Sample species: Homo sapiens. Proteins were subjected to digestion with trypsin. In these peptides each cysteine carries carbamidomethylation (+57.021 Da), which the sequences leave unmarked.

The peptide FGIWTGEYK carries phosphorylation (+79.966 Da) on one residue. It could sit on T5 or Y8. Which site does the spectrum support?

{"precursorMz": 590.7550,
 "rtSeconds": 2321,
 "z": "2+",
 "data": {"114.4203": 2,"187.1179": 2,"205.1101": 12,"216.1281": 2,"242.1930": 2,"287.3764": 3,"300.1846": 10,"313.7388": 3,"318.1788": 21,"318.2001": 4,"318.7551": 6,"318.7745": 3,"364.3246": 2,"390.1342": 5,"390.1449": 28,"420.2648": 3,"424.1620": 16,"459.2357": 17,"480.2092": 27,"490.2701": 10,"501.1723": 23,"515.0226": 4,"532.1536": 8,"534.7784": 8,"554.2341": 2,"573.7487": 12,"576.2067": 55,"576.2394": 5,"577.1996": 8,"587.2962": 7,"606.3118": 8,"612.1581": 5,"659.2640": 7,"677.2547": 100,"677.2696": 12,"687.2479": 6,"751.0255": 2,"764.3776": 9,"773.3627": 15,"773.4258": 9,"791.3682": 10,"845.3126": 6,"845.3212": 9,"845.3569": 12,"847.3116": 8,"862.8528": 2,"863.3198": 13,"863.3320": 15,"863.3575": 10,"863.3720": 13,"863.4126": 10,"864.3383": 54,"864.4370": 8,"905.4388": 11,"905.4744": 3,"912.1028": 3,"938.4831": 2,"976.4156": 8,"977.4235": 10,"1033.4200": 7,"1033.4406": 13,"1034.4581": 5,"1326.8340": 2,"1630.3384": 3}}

Y8 fits y2 at 390.1449, y4 at 576.2067 and b7 at 791.3682; the alternative, T5, fails to. The site is Y8, and the peptide is written FGIWTGEY[+79.9663]K.

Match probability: 0.90
Fragment annotation:
y2 390.1449
y4 576.2067
y5 677.2547
y6 863.3320
y7 976.4156
y8 1033.4406
b3 318.1788
b7 791.3682
y3-H2O 501.1723
y6-H2O 845.3212
b5-H2O 587.2962
b7-H2O 773.3627